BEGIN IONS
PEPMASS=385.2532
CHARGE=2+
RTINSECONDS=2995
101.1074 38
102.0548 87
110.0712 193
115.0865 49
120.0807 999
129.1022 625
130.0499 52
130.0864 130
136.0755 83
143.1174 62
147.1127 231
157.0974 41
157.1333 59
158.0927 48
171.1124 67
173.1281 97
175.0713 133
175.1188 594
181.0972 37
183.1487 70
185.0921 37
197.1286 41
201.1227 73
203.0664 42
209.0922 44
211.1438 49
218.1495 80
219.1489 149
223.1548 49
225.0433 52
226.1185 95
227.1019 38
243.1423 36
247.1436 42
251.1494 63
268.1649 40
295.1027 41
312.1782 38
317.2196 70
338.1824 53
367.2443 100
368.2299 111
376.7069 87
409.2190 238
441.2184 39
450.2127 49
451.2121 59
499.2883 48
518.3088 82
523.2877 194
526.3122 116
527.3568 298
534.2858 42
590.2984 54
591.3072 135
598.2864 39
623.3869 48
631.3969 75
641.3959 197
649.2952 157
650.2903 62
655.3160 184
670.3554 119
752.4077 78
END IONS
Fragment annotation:
y1 +K: 147.1127
y3 +GL: 317.2196
y5 +PI: 527.3568
y6 +N: 641.3959
b2 +KN: 243.1423
b6: 623.3869
y1-H2O: 129.1022
y1-NH3: 130.0864
b2-NH3: 226.1185
b5-NH3++: 247.1436
a1: 101.1074
Putative peptide: KNPIGLK (prob. 90%)
Mods: none
Formula: C35H64N10O9
Monoisotopic mass: 768.4858 Da
Precursor mass error: +7.9 ppm
Share of listed intensity explained: 24%
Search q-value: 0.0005
Order not fixed by the main ion series: P3-I4, G5-L6

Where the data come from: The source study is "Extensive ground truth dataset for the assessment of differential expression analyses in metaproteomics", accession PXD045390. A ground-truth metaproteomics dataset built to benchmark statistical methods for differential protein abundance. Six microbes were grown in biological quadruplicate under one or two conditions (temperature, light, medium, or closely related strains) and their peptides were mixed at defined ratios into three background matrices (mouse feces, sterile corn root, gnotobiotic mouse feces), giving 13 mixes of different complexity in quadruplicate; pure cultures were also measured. Proteolysis: trypsin. Measured on Orbitrap Exploris 480 (HCD).